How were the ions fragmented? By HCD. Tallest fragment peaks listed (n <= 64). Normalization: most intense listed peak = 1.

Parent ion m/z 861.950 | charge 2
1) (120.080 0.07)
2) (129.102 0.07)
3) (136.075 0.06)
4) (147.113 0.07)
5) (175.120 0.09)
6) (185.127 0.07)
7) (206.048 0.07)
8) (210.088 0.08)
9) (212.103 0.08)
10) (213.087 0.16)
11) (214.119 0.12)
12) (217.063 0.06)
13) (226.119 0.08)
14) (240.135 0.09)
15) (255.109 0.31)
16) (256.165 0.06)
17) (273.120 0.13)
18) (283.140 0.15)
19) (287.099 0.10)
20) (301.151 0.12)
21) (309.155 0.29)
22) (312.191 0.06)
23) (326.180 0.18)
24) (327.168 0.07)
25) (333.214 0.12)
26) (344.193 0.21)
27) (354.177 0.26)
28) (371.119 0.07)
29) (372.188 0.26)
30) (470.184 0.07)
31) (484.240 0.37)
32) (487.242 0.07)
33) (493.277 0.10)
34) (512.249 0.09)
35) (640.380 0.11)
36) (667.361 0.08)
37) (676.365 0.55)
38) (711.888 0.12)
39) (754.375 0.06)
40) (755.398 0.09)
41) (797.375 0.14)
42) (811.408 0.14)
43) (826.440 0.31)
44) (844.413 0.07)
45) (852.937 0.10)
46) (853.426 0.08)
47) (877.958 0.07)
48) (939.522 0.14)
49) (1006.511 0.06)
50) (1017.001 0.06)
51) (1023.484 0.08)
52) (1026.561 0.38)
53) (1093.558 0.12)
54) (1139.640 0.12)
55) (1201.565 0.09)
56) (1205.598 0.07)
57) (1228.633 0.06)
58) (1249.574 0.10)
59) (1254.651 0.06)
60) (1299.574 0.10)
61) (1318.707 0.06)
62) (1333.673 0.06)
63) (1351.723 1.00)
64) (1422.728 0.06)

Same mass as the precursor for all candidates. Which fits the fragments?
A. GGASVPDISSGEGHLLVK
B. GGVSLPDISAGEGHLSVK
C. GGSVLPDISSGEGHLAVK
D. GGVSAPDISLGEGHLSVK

D (GGVSAPDISLGEGHLSVK). b and y ions with a match: 9 for A, 8 for B, 4 for C and 14 for D.

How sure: 0.90
Ion assignments:
- y1-H2O, 129.102
- y1, 147.113
- internal PD, 213.087
- b3, 214.119
- b4-H2O, 283.140
- b4, 301.151
- y3, 333.214
- a5, 344.193
- b5-H2O, 354.177
- b5, 372.188
- y6, 640.380
- y13-H2O++, 667.361
- y13++, 676.365
- y14++, 711.888
- y15++, 755.398
- y8, 826.440
- y9, 939.522
- y10, 1026.561
- y11, 1139.640
- y13, 1351.723